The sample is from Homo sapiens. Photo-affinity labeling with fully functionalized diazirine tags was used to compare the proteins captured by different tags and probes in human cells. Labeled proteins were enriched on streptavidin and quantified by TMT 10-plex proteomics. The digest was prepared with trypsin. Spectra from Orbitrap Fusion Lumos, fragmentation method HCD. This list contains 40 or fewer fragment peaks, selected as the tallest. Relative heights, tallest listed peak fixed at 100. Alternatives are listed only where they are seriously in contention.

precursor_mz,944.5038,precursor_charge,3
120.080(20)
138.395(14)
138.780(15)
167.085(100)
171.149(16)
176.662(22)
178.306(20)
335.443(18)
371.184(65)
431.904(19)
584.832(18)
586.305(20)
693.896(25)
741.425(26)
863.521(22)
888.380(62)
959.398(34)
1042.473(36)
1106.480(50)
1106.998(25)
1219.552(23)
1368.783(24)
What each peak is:
888.380: y7
959.398: y8
1106.480: y9
1219.552: y10
1042.473: y9-CH4SO
1368.783: b15-H2O
171.149: a2
120.080: F immonium
ID: VVGTGTSLALSSLLSLLLFAGMQM(ox)YSR
Match probability: 35%
Next best: VVGTGTSLALSSLLSLLLFAGM(ox)QMYSR (25%)
The peaks do not settle the modification site.
Measured neutral mass: 2830.490 Da